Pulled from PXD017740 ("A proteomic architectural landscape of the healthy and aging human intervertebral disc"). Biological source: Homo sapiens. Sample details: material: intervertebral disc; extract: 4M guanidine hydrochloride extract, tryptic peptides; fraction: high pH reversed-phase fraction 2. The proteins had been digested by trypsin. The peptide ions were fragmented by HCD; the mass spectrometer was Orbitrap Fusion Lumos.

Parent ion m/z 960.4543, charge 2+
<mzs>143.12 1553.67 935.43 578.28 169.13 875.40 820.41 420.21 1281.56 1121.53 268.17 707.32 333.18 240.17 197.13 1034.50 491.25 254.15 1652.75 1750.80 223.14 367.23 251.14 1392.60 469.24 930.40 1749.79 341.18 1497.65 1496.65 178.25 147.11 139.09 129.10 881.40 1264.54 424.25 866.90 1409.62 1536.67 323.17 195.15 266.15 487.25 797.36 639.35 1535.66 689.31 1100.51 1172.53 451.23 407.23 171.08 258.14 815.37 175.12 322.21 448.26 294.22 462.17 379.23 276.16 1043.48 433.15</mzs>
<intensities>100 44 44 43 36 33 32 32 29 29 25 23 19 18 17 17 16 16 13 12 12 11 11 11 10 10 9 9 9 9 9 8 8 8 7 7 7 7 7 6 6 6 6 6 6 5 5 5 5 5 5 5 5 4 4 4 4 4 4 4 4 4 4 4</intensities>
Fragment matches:
147.11: y1
276.16: y2
333.18: y3
420.21: y4
491.25: y5
578.28: y6
707.32: y7
820.41: y8
935.43: y9
1034.50: y10
1121.53: y11
1281.56: y12
1409.62: y13
1496.65: y14
1553.67: y15
1652.75: y16
1749.79: y17
875.40: y17²⁺
268.17: b2
367.23: b3
424.25: b4
639.35: b6
1100.51: b10
129.10: y1-H2O
258.14: y2-H2O
689.31: y7-H2O
1264.54: y12-NH3
1392.60: y13-NH3
1535.66: y15-H2O
143.12: a1
240.17: a2
169.13: internal PV-CO
197.13: internal PV
254.15: internal PVG
341.18: internal PVGS
433.15: internal GSQC[Carbamidomethyl]
462.17: internal C[Carbamidomethyl]SVD
469.24: internal PVGSQ
1497.65: y14 iso1
1536.67: y15-H2O iso1
1750.80: y17 iso1
Possible peptides:
1. [Carbamidomethyl]-LPVGSQC[Carbamidomethyl]SVDLESASGEK | toss-up
Precursor neutral mass: 1918.894 Da